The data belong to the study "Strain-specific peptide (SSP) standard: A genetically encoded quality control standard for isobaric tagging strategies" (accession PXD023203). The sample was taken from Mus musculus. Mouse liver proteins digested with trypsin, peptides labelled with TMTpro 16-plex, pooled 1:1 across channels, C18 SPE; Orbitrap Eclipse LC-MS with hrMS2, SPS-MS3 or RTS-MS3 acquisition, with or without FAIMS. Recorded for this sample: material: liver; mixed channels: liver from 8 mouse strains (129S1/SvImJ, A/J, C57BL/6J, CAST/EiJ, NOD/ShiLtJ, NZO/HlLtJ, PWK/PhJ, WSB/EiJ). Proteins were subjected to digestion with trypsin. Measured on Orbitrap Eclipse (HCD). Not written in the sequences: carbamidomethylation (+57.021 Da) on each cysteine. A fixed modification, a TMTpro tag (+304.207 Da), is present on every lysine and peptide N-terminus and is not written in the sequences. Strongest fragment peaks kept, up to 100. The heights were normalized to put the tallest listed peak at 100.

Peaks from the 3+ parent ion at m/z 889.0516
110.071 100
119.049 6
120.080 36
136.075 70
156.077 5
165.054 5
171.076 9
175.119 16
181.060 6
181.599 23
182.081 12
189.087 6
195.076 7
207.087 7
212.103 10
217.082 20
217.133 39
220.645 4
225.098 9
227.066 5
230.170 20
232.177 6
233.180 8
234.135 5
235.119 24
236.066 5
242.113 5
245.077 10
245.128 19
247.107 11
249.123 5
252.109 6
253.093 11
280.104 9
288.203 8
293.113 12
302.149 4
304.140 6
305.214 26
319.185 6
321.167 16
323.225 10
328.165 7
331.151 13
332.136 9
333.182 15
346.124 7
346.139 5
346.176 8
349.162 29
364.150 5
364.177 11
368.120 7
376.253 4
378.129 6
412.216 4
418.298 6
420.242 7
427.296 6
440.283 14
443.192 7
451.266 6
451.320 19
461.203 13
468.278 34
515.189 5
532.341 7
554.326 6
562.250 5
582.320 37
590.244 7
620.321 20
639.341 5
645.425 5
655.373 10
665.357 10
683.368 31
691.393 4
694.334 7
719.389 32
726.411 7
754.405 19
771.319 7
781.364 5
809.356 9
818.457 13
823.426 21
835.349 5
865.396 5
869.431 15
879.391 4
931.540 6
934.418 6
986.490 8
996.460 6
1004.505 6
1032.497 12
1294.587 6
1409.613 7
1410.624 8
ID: YNTAS[Formyl]YFDDHPNHPFTDEY 0.80 or another sequence or form 0.20
Peak identities: 110.071 [Imm-H] | 120.080 [Imm-F] | 136.075 [Imm-Y] | 182.081 [y1] | 293.113 [y2-18] | 305.214 [whole tag] | 328.165 [int(PFT-18)] | 346.124 [int(TDE)] | 346.139 [int(FTD-18)] | 346.176 [int(PFT)] | 349.162 [int(HPN)] | 364.150 [int(FTD)] | 368.120 [int(DDH)] | 378.129 [int(FDD)] | 440.283 [a1] | 461.203 [int(PFTD)] | 468.278 [b1] | 515.189 [int(FDDH)] | 554.326 [a2] | 582.320 [b2] | 590.244 [int(PFTDE)] | 655.373 [a3] | 665.357 [b3-18] | 683.368 [b3] | 694.334 [int(PNHPFT)] | 726.411 [a4] | 754.405 [b4] | 771.319 [y6] | 869.431 [b5] | 879.391 [b12^2] | 1004.505 [a6] | 1032.497 [b6] | 1294.587 [b8] | 1409.613 [b9] | 1410.624 [b9 iso1]